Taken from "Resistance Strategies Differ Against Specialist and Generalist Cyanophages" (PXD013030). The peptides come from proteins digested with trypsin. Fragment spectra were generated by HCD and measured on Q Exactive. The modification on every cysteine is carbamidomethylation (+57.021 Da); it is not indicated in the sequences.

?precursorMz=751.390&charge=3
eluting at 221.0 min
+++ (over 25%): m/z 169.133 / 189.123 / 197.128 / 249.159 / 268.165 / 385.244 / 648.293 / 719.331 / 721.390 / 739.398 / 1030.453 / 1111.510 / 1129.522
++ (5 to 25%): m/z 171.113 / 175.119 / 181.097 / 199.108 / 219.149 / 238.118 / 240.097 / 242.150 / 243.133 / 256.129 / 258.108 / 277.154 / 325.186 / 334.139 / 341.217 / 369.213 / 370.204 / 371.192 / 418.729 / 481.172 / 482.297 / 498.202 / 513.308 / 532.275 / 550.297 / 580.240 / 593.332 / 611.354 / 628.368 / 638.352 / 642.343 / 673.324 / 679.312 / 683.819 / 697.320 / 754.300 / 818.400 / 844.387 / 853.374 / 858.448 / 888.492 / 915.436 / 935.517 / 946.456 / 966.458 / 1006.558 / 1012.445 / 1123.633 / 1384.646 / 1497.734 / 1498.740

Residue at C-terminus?
Valine, symbol V.

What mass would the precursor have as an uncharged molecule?
By the relation M = (m/z − 1.00728) × 3, M is 2251.148 Da.

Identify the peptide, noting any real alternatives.
YLSSVM[Oxidation]FADVPTGIIEQPVAV
Posterior probability: 0.99
Other possibilities: n/a

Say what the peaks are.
{"189.123": "y2", "385.244": "y4", "513.308": "y5", "642.343": "y6", "1123.633": "y11", "277.154": "b2", "697.320": "b6", "844.387": "b7", "915.436": "b8", "1030.453": "b9", "1129.522": "b10", "1384.646": "b13", "1497.734": "b14", "171.113": "y2-H2O", "532.275": "b5-H2O", "679.312": "b6-H2O", "966.458": "b9-CH4SO", "1012.445": "b9-H2O", "1111.510": "b10-H2O", "249.159": "a2", "238.118": "int(PTG-H2O)", "256.129": "int(PTG)", "268.165": "int(PVA)", "325.186": "int(QPV)", "334.139": "int(FAD)", "369.213": "int(PTGI)", "371.192": "int(IEQ)", "481.172": "int(M[Oxidation]FAD)", "482.297": "int(PTGII)", "1498.740": "b14+i"}

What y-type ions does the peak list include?
y2, y4, y5, y6 and y11.